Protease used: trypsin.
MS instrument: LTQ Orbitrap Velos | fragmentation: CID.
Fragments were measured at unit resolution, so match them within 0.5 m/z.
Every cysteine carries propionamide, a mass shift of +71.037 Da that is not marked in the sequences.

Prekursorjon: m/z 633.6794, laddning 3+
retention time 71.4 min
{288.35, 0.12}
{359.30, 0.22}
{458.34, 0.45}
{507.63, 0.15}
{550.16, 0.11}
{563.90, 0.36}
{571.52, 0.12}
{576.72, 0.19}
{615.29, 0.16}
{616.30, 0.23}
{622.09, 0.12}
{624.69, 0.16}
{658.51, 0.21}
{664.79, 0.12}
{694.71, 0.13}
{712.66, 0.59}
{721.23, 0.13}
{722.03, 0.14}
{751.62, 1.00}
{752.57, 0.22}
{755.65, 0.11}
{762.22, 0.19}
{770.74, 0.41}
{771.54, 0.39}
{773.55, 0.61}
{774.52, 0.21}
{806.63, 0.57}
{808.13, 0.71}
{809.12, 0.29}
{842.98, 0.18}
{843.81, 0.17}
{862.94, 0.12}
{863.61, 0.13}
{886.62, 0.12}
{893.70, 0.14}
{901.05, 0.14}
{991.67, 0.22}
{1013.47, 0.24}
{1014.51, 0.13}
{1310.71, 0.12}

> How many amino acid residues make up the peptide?
It has 18 residues.

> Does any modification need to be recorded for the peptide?
No modification to report.

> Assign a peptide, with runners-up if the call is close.
TLAENAGLDQIDSLVALR, probability 99%

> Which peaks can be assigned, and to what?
[(288.35, "y2+"), (359.30, "y3+"), (458.34, "y4+"), (571.52, "y5+"), (658.51, "y6+"), (773.55, "y7+"), (886.62, "y8+"), (622.09, "y11++"), (842.98, "y16++"), (1013.47, "b10+"), (563.90, "b11++"), (664.79, "b13++"), (721.23, "b14++"), (770.74, "b15++"), (806.63, "b16++"), (862.94, "b17++"), (1310.71, "b13-H2O+"), (712.66, "b14-H2O++"), (762.22, "b15-H2O++"), (507.63, "b10++ or y9++"), (774.52, "y7+ iso1"), (1014.51, "b10+ iso1")]

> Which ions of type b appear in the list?
b10, b11, b13, b14, b15, b16 and b17.

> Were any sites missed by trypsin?
No.